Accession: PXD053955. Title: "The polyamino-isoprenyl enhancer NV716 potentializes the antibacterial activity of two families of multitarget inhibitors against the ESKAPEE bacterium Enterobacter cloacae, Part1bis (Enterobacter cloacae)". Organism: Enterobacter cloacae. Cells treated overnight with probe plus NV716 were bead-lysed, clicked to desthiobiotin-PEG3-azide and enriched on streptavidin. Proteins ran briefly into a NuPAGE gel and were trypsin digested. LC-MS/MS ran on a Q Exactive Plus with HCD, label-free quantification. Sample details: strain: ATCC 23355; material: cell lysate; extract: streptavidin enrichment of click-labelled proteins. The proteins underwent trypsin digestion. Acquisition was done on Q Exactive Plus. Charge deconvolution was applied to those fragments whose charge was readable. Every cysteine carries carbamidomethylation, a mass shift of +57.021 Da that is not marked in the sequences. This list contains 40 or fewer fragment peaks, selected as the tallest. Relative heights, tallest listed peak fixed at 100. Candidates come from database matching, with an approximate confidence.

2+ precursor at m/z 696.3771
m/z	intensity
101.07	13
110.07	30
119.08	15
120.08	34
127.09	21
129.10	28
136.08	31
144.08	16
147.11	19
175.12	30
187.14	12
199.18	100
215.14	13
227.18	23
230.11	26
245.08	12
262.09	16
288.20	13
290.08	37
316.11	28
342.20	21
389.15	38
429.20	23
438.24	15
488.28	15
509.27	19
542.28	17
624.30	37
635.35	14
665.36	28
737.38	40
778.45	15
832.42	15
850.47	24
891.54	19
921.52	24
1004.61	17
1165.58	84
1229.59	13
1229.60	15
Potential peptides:
- LIDEALLDQYAK (confidence 99%)
Modified residues: none; Chemical formula: C63H102N14O21; Share of listed intensity explained: 51%; Cleavages seen: 7 of 11; Observed mass: 1390.740 Da
Fragment annotation: 101.07 immonium Q | 129.10 y1-H2O | 136.08 immonium Y | 147.11 y1 | 199.18 a2 | 227.18 b2 | 245.08 internal DE | 316.11 internal DEA | 342.20 b3 | 429.20 internal IDEA | 509.27 y4 | 542.28 b5 | 624.30 y5 | 737.38 y6 | 850.47 y7 | 1165.58 y10